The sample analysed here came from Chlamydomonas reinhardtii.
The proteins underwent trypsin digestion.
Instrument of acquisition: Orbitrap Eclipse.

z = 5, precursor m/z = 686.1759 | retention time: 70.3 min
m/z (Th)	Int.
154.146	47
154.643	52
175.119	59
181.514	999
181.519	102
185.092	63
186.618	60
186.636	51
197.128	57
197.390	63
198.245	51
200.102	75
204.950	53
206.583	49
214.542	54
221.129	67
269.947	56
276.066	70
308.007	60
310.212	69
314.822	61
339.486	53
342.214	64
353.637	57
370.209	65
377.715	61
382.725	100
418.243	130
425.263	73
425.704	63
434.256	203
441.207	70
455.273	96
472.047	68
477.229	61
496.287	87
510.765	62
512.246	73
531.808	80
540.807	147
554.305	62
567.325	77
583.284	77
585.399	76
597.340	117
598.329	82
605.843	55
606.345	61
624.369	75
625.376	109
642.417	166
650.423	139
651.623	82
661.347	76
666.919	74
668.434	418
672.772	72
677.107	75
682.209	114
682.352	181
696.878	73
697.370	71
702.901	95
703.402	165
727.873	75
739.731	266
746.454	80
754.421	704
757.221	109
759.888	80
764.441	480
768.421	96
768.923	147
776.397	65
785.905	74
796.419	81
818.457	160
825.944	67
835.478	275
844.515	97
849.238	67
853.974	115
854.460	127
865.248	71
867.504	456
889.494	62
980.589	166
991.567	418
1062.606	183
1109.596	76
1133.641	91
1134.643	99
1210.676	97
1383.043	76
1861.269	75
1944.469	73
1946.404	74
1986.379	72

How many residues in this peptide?
Residue count: 34.

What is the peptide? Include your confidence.
RGLGALGELLTEPSQQAAVMSALAAGVAPLELHR
How sure: 99%
Close rivals: none

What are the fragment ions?
175.119: y1+
185.092: int. PS
200.102: int. QA
370.209: int. QAAV
377.715: b8++
382.725: y6++
418.243: y7++
425.263: y3+
434.256: b9++
441.207: int. PSQQ
455.273: b5+
496.287: y9++
512.246: int. PSQQA
531.808: y10++
554.305: y4+
567.325: y11++
583.284: int. PSQQAA
605.843: b12++
606.345: b12++ 13C
625.376: b7+
702.901: y14++
739.731: y22+++
754.421: b8+
764.441: y6+
768.421: y15++
768.923: y15++ 13C
818.457: y7-NH3+
825.944: b16++
835.478: y7+
867.504: b9+
980.589: b10+
991.567: y9+
1062.606: y10+
1133.641: y11+
1134.643: y11+ 13C
1210.676: b12+

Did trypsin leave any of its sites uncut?
Total missed: 1 (after R1).

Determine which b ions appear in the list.
b5, b7, b8, b9, b10, b12 and b16.

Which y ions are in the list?
y1, y3, y4, y6, y7, y9, y10, y11, y14, y15 and y22.

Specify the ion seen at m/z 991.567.
The annotation at m/z 991.567 is y9+, which stands for the last 9 residues (GVAPLELHR), charge 1+.